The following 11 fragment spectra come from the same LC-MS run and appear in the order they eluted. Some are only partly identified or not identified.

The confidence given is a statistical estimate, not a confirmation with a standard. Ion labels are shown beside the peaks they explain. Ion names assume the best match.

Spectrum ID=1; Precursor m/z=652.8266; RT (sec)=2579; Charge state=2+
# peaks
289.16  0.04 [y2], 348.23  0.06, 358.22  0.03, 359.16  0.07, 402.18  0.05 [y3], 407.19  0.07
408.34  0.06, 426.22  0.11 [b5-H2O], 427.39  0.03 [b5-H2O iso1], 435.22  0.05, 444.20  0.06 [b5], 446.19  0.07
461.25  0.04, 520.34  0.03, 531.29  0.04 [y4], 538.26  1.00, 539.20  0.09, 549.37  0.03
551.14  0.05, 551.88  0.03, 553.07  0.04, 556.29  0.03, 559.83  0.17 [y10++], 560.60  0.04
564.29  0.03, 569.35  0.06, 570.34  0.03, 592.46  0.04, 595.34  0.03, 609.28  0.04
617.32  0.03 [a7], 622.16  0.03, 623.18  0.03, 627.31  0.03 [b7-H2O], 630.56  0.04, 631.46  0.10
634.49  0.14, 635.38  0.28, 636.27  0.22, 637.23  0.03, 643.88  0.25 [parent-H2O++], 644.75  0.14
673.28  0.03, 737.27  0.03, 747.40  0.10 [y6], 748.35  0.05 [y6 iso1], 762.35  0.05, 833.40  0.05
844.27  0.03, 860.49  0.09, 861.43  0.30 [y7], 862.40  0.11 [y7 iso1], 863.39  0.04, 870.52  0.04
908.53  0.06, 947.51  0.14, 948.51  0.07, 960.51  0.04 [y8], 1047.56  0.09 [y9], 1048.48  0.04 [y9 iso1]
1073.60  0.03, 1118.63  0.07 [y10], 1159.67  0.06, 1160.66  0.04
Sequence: SVASVNSEEINR [99%]

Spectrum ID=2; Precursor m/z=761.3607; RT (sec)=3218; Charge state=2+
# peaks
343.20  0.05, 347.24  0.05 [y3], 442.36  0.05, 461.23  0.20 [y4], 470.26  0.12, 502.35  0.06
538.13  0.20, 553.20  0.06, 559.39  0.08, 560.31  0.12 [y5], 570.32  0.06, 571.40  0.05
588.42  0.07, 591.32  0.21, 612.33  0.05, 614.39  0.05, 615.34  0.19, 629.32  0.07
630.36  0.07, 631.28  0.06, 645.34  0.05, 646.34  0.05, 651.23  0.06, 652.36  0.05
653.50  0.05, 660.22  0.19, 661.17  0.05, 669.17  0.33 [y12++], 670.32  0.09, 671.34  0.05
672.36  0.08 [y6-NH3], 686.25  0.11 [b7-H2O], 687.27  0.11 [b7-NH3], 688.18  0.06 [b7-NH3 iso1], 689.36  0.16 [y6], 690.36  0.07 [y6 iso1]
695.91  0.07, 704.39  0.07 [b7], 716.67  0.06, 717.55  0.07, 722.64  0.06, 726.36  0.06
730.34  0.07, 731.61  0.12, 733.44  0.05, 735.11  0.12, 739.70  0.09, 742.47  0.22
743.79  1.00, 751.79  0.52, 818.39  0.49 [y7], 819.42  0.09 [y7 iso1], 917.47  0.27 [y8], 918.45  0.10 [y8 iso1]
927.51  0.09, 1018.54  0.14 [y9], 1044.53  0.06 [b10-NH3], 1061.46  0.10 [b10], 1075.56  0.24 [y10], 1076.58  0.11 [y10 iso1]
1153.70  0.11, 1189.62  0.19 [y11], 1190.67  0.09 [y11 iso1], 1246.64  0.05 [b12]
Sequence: ANFNGTVEEVNAEK [99%]

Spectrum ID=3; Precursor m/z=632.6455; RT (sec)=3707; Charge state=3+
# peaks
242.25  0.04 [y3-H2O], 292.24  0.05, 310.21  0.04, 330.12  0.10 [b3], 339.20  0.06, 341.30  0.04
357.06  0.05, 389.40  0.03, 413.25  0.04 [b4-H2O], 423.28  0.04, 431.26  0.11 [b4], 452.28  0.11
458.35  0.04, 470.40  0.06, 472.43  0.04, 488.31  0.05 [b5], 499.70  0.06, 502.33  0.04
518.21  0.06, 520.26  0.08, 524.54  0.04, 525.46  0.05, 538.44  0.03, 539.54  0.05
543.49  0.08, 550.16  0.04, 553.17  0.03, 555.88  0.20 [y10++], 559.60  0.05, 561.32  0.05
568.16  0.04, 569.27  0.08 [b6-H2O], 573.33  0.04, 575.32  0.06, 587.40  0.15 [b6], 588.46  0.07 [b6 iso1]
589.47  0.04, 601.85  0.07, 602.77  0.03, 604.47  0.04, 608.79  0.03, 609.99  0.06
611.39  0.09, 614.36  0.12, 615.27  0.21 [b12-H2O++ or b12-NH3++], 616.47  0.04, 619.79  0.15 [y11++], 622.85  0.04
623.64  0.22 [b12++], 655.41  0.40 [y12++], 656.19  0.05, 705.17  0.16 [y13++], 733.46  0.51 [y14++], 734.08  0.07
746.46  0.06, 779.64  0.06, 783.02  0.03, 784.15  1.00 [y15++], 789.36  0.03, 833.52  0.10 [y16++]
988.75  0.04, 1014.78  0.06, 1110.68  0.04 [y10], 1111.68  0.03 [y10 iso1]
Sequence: DDVTGVAQPSFERPHALG [90%]

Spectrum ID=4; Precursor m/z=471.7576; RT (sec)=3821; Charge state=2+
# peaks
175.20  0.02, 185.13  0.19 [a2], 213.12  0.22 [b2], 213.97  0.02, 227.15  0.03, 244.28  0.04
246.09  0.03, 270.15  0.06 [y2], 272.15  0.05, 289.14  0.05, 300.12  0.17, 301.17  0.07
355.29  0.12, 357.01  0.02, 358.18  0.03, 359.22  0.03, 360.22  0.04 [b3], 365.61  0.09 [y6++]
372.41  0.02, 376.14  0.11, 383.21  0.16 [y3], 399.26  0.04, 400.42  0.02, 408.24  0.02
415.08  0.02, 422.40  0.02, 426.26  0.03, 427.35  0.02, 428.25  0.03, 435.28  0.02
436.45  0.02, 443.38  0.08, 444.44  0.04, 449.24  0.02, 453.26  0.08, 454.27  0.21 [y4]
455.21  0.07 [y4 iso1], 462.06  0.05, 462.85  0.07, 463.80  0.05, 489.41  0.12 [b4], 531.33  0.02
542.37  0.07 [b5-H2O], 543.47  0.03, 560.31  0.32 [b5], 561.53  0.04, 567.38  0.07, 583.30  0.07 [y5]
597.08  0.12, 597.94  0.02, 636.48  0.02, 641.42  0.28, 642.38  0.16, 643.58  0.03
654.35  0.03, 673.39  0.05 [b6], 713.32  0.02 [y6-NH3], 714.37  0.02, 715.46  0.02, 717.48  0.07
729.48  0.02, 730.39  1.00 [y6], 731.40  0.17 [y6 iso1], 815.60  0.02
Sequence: LVFEAIHN [99%]

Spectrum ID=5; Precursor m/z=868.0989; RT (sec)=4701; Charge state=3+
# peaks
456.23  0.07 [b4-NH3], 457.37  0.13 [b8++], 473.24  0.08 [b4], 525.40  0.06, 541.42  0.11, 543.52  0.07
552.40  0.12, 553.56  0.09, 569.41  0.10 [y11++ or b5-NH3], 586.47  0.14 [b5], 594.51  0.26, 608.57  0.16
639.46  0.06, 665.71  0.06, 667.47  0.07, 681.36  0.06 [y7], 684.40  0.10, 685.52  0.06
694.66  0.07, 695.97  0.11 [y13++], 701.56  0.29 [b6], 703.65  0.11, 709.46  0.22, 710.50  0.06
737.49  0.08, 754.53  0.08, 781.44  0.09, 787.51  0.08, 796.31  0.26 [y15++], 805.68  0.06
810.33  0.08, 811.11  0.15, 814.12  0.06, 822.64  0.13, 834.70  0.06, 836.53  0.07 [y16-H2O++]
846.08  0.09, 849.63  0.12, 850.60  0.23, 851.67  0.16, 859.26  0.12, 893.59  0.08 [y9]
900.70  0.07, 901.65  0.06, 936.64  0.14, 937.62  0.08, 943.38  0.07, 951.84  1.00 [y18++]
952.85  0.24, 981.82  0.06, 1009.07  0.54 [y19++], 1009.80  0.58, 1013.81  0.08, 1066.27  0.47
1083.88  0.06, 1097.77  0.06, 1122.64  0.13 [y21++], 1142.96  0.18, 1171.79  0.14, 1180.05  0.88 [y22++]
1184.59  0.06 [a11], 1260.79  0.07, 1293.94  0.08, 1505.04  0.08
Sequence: LMNNLDPDVAERPEDLVVYGGTGK [99%]

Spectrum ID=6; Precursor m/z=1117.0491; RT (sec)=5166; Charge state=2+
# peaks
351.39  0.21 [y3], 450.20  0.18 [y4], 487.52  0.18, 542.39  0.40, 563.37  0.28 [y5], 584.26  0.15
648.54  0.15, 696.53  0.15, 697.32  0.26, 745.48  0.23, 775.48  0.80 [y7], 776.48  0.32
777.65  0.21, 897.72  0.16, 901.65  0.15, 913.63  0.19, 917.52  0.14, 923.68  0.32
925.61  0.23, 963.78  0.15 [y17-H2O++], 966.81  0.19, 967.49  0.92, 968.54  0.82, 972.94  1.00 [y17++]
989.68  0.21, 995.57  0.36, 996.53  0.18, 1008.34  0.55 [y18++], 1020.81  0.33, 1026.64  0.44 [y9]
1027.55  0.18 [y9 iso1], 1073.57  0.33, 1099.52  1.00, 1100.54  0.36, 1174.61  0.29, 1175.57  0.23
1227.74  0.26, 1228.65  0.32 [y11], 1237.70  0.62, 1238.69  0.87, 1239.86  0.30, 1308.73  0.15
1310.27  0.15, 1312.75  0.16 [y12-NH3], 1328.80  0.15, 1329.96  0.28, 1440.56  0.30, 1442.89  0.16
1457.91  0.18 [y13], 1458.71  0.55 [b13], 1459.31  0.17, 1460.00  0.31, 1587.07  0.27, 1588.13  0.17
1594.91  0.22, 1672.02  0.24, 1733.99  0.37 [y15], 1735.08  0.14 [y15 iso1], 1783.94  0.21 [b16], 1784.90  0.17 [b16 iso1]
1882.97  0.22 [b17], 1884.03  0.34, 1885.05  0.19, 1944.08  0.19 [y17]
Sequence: AFAPIFEQTSN(deam)NHPDIVFGK [45%]; else AFAPIFEQTSNN(deam)HPDIVFGK [25%]; else AFAPIFEQ(deam)TSNNHPDIVFGK [20%]
The site of the modification is ambiguous.

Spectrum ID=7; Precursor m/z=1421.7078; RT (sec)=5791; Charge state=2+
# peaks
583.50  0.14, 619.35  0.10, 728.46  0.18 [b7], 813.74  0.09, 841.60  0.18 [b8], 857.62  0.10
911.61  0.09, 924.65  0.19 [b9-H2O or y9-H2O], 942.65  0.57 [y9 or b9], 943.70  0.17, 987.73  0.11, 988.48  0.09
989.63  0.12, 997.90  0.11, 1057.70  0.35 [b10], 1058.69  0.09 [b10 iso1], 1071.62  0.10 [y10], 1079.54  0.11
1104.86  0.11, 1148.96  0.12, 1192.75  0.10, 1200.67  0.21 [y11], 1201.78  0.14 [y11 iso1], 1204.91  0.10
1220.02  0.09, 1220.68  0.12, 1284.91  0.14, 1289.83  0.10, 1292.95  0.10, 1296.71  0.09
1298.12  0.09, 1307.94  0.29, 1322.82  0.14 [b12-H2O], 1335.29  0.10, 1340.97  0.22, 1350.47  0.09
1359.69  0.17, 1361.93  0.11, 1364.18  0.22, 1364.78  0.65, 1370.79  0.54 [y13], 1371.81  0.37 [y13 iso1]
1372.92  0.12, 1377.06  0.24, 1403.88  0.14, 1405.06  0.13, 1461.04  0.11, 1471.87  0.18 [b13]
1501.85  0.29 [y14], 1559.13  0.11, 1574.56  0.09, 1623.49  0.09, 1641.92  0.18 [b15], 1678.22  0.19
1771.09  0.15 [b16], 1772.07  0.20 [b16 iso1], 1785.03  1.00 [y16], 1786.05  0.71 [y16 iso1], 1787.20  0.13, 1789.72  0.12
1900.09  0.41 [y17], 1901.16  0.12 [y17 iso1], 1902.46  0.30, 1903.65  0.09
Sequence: VEVLDGDITDPWMGLEEPQVEALTGK with an M+1 precursor [90%]

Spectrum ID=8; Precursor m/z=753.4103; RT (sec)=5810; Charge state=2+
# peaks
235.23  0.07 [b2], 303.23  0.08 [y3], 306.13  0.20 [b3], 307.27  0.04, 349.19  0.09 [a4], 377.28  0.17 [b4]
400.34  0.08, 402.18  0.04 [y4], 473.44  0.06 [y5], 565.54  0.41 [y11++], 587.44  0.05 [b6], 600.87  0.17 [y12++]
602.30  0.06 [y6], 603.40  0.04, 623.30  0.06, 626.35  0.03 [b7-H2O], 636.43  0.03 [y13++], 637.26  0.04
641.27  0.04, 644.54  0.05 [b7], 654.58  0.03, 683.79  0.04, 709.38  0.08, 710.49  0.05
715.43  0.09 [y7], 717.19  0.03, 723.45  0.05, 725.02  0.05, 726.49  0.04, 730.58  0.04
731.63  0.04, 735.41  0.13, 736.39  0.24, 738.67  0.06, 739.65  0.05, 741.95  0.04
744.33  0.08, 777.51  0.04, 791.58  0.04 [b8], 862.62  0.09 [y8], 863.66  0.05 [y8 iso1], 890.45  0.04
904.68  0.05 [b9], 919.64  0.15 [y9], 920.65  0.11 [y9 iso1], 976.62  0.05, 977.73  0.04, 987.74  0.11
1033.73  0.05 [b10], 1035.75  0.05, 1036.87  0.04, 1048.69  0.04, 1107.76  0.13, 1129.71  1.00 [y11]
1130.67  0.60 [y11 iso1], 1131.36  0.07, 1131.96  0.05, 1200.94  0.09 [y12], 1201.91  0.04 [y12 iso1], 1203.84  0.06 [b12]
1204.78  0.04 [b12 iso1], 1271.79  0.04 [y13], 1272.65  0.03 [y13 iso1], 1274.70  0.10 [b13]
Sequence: AYAAPLGFLEAVAGR [99%]

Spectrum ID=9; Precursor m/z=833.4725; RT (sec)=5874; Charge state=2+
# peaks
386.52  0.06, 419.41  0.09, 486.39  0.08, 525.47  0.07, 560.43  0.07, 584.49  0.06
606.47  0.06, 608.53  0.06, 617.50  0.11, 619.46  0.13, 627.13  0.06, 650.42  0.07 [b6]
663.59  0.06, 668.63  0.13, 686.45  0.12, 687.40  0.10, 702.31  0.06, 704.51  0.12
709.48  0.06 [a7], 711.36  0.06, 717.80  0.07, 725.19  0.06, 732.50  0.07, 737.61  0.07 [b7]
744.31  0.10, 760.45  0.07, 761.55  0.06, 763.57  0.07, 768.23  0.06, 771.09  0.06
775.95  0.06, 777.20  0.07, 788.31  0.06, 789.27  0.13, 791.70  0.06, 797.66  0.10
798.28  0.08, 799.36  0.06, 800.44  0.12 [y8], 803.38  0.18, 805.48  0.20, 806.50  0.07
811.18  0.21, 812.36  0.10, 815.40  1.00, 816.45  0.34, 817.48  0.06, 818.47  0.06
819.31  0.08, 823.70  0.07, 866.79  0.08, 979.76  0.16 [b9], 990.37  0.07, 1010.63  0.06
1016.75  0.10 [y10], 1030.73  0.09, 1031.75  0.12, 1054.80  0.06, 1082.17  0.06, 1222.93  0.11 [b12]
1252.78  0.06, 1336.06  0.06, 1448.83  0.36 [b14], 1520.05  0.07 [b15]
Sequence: IIPVNLSELGGELIAQ [85%]

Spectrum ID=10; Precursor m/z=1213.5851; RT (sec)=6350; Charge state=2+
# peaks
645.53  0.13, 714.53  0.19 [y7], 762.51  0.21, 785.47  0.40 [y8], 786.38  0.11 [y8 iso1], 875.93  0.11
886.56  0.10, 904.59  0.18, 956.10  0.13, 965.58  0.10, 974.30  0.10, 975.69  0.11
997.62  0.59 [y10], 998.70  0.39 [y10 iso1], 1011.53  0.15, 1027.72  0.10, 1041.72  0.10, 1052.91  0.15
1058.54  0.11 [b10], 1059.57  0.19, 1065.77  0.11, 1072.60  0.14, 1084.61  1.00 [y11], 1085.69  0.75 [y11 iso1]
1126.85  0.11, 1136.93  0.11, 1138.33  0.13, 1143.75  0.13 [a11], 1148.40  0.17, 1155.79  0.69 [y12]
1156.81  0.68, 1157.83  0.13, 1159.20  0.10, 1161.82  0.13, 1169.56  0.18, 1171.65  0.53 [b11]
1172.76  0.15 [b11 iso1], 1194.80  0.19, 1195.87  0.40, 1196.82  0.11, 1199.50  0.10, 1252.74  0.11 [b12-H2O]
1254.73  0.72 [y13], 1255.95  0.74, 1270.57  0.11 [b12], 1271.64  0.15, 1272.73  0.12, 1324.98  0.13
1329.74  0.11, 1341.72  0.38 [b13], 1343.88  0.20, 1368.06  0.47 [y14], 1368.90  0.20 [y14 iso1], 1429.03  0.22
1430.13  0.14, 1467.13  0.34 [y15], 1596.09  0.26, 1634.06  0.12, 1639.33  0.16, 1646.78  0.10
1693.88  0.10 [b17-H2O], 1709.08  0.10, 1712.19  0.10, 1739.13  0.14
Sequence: ADDAC(cam)GQLQVIVASPDAPTNGLGR with an M+1 precursor [75%]; else ADDAC(cam)GQLQVIVASPDAPTN(deam)GLGR [5%]; else ADDAC(cam)GQLQ(deam)VIVASPDAPTNGLGR [5%]

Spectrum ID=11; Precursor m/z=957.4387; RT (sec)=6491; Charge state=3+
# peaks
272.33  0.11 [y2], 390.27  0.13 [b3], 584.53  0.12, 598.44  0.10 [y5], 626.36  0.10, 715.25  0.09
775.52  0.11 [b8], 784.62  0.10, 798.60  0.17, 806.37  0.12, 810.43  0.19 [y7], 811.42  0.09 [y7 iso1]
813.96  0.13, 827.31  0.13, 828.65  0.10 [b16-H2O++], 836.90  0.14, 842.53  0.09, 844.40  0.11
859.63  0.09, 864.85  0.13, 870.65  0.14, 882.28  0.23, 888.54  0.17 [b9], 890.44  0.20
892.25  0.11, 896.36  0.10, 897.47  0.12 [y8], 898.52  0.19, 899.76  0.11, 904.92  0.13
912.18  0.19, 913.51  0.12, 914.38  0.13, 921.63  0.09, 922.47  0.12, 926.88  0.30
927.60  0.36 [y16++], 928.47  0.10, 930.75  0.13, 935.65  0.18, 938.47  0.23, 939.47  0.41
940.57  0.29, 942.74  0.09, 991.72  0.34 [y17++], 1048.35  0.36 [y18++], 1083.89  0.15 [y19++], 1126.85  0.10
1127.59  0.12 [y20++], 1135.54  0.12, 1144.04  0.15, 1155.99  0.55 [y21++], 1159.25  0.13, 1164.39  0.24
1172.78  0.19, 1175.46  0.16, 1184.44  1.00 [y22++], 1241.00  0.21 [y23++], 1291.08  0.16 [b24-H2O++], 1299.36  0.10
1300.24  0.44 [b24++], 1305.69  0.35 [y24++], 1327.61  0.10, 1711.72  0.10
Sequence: LFELGGSAIEGSYFSN(deam)HYSPDNPDPR [35%]

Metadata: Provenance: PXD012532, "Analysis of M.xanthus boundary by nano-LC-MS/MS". The analysed material came from Myxococcus xanthus DK 1622. Recorded for this sample: strain: DK1622; material: colony cells from interaction zone; medium: CTT agar (1.5%); pairing: wild type with wild type (non-boundary); genotype: wild type. The protease used was trypsin. Precursors were fragmented using CID; instrument: LTQ Orbitrap Velos. Fragment m/z values are accurate only to about 0.5.